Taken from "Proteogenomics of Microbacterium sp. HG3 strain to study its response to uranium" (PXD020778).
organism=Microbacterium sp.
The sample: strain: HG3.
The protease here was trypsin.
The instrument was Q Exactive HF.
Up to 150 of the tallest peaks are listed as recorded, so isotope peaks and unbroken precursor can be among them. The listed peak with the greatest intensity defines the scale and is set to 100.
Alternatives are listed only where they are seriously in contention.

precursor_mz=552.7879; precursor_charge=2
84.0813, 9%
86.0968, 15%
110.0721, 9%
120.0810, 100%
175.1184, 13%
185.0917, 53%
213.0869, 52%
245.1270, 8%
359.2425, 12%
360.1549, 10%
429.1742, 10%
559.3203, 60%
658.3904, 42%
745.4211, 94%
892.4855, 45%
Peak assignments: 175.1184 (y1+ +R), 359.2425 (y3+ +AL), 559.3203 (y5+ +AE), 658.3904 (y6+ +V), 745.4211 (y7+ +S), 892.4855 (y8+ +F), 213.0869 (b2+ +DP), 360.1549 (b3+ +F), 429.1742 (b4-H2O+), 185.0917 (a2+), 245.1270 (internal PF), 86.0968 (L/I immonium), 120.0810 (F immonium)
Proposed peptide: DPFSVAEALR
Confidence in the match: 0.99
Other possibilities: none close
Elemental formula: C49H77N13O16 | Calculated mass: 1103.5611 Da | Bonds covered: 6 of 9 | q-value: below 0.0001